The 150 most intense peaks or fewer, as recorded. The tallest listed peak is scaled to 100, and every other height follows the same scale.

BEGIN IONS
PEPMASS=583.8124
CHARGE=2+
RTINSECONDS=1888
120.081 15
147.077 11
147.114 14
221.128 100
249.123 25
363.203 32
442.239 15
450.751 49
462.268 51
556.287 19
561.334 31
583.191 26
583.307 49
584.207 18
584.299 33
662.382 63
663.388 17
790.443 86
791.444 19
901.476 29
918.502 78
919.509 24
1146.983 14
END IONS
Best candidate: TFQQTVVTSR (99%)
Modifications: none
Calculated monoisotopic mass: 1165.6091 Da
Precursor error: +1.0 ppm
Explained intensity: 76%
Backbone bonds with an ion: 6 of 9
Source protein: DNA, SC010 (AO090010000486, Q2TWN6)
Location: 253-262
Order taken from the database: T1-F2, T8-R10
Peak labels:
m/z 120.081: Imm-F
m/z 221.128: a2
m/z 249.123: b2
m/z 363.203: y3
m/z 450.751: y8-18(2+)
m/z 462.268: y4
m/z 561.334: y5
m/z 662.382: y6
m/z 663.388: y6 M+1
m/z 790.443: y7
m/z 791.444: y7 M+1
m/z 901.476: y8-17
m/z 918.502: y8
m/z 919.509: y8 M+1

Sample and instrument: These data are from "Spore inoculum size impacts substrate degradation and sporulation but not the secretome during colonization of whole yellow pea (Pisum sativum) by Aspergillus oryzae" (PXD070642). Organisms in this study: Lathyrus oleraceus and Aspergillus oryzae RIB40. The sample: material: aqueous extract of colonized pea; time: 7 days; medium: whole yellow pea (solid-state fermentation). Digestion: trypsin. Recorded on Orbitrap Exploris 480.